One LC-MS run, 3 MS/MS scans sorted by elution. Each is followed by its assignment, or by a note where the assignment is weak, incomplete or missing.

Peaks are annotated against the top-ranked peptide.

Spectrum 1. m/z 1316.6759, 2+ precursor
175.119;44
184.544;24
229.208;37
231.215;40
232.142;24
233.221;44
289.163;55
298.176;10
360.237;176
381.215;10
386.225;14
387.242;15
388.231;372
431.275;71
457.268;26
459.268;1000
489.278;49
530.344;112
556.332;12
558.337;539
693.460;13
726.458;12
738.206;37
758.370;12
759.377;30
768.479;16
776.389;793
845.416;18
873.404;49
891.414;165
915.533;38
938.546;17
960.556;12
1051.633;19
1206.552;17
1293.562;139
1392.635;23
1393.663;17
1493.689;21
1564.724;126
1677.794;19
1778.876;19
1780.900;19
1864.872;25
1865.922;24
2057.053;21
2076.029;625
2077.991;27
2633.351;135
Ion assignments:
  175.119 y1 +R
  489.278 y4 +QSV
  776.389 y7 +GTE
  232.142 b1 +[+144.1021]-S
  289.163 b2 +G
  388.231 b3 +V
  459.268 b4 +A
  558.337 b5 +V
  768.479 b7 +PL
  873.404 y8-NH3
  938.546 b9-H2O
  1051.633 b10-H2O
  360.237 a3
  431.275 a4
  530.344 a5
  298.176 PLS internal
Peptide: [+144.1021]-SGVAVPLSTIATVSWENGTEQSVR [90%]
Mods: an iTRAQ 4-plex tag on the N-terminus | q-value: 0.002 | Measured neutral mass: 2631.337 Da

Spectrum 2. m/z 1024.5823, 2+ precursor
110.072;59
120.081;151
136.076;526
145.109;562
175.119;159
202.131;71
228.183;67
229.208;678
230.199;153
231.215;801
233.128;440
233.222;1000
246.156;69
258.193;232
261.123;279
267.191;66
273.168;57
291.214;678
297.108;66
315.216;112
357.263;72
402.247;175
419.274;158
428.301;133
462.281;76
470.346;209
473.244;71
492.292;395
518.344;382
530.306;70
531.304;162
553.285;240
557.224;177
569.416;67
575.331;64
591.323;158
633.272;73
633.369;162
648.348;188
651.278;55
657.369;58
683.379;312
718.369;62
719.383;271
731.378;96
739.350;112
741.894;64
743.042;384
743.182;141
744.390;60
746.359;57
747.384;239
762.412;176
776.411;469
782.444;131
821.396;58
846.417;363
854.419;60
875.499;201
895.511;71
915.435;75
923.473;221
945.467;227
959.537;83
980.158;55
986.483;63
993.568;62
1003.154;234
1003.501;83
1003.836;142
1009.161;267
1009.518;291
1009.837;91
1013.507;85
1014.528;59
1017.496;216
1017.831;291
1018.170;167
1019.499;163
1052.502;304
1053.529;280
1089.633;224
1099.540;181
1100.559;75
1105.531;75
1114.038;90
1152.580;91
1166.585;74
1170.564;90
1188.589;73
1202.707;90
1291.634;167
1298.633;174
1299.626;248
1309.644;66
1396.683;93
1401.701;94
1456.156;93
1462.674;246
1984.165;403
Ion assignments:
  291.214 y1 +K[+144.1021]
  419.274 y2 +Q
  518.344 y3 +V
  633.369 y4 +D
  762.412 y5 +E
  875.499 y6 +I
  1089.633 y8 +TL
  1202.707 y9 +L
  258.193 b1 +[+144.1021]-I
  428.301 b3 +LG
  575.331 b4 +M[+15.9949]
  747.384 b6 +GD
  959.537 b8 +VL
  402.247 y2-NH3
  744.390 y5-H2O
  230.199 a1
  145.109 whole tag
Peptide: [+144.1021]-ILGM[+15.9949]GDVLTLIEDVQK[+144.1021] [99%]
Mods: an iTRAQ 4-plex tag on the N-terminus, oxidation on M4 and an iTRAQ 4-plex tag on K16 | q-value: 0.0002 | Measured neutral mass: 2047.150 Da

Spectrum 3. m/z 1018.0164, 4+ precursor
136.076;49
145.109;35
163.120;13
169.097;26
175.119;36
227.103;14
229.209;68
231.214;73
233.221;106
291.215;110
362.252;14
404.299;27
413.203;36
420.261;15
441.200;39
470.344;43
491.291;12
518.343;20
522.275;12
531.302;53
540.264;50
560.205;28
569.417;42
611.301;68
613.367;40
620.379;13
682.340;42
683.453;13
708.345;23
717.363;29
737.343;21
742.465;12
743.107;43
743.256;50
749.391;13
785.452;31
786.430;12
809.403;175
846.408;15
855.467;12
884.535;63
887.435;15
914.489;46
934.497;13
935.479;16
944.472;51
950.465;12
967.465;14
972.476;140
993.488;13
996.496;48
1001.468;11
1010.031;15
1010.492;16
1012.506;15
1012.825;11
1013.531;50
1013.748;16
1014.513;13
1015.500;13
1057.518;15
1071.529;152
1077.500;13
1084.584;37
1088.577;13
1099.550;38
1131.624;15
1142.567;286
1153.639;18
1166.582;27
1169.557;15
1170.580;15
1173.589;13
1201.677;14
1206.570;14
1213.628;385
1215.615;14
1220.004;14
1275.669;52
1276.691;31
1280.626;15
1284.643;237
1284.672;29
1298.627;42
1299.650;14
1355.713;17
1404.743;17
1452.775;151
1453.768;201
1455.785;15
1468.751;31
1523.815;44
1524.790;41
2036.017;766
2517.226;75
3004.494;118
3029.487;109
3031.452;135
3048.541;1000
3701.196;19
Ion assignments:
  291.215 y1 +K[+144.1021]
  420.261 y2 +E
  620.379 y4 +TV
  934.497 y6 +WQ
  1275.669 y9 +PIM
  1404.743 y10 +E
  470.344 b3 +[+144.1021]-VIL
  569.417 b4 +V
  683.453 b5 +N
  884.535 b7 +SN
  3004.494 b26
  1013.531 parent-H2O(4+)
  1013.748 parent-NH3(4+)
  136.076 imm(Y)
  145.109 whole tag
Peptide: [+144.1021]-VILVNSNPATIM[+15.9949]TDPEM[+15.9949]ADVTYIEPIMWQTVEK[+144.1021] [80%] or other [20%]
Measured neutral mass: 4068.036 Da

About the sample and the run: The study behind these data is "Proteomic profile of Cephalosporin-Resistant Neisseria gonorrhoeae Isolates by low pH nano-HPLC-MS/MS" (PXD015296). Sample organism: Neisseria gonorrhoeae. The sample: material: cells; medium: GC agar; time: 20 h growth; extract: whole-cell lysate, tryptic peptides; itraq channels: reference strain ATCC 49226 (114) and three cephalosporin-resistant clinical isolates (115, 116, 117). The sample was digested using trypsin. Instrument of acquisition: Q Exactive.